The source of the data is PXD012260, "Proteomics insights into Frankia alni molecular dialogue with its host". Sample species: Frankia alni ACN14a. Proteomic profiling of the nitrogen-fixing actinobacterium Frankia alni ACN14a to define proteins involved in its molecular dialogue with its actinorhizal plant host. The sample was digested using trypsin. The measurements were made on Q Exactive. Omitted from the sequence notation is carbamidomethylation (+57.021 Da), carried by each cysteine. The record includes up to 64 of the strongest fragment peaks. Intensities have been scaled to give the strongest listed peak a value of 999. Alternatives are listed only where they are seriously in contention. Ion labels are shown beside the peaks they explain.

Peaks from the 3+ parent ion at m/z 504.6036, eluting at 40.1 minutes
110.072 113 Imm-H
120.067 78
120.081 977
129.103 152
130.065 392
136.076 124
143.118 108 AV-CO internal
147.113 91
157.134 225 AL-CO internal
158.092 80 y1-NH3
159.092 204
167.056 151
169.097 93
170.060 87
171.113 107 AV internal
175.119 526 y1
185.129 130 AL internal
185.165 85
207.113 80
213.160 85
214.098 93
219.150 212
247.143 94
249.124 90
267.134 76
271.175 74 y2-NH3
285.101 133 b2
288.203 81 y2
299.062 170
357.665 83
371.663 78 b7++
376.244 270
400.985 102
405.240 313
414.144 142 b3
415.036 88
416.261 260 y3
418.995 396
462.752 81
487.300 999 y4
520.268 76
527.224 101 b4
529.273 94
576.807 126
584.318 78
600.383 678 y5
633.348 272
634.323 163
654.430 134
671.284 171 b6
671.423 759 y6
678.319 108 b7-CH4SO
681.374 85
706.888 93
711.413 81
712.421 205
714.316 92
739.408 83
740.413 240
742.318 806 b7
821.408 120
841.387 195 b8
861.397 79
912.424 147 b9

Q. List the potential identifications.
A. M(ox)HELSGAVALAQLR
Reliability: 0.99